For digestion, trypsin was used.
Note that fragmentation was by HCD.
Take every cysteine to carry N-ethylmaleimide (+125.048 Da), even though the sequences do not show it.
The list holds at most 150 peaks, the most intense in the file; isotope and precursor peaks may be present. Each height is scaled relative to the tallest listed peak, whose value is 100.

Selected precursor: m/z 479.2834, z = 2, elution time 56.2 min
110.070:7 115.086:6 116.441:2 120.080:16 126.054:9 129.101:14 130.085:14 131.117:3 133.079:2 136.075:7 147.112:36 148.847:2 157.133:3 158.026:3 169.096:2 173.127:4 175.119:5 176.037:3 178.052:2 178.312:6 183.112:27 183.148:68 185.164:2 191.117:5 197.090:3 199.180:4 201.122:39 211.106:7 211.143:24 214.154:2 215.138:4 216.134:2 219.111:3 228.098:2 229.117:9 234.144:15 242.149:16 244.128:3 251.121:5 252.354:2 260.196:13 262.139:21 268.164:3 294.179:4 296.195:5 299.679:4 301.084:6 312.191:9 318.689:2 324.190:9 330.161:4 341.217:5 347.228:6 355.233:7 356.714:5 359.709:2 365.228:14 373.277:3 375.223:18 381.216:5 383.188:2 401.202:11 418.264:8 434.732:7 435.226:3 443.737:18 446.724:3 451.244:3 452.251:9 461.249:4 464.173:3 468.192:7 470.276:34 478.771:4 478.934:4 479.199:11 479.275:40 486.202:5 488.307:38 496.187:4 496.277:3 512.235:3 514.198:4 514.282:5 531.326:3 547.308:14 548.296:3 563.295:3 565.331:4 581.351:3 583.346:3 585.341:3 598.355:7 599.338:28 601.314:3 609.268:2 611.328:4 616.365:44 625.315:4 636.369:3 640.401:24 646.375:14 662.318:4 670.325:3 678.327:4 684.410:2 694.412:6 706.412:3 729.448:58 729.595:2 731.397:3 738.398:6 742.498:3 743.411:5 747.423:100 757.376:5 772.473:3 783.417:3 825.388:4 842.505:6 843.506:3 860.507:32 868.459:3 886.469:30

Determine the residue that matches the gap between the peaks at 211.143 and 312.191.
The separation is 101.048, consistent with threonine (T) at residue mass 101.048.

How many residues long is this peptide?
9 amino acid residues.

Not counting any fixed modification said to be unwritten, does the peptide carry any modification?
No, nothing to report.

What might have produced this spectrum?
1. PLTVEALSK | 0.99

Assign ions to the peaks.
147.112 y1; 234.144 y2; 347.228 y3; 418.264 y4; 547.308 y5; 646.375 y6; 747.423 y7; 860.507 y8; 211.143 b2; 312.191 b3; 129.101 y1-18; 130.085 y1-17; 216.134 y2-18; 201.122 y4-17(2+); 842.505 y8-18; 294.179 b3-18; 706.412 b7-18; 183.148 a2; 470.276 prec-18(2+); 401.202 internal TVEA; 843.506 y8-18 M+1
Probable second peptide in the scan: EVIQLLDK/2 at m/z 479.28, with 229.117 b2; 262.139 y2; 375.223 y3; 488.307 y4; 583.346 b5; 616.365 y5; 729.448 y6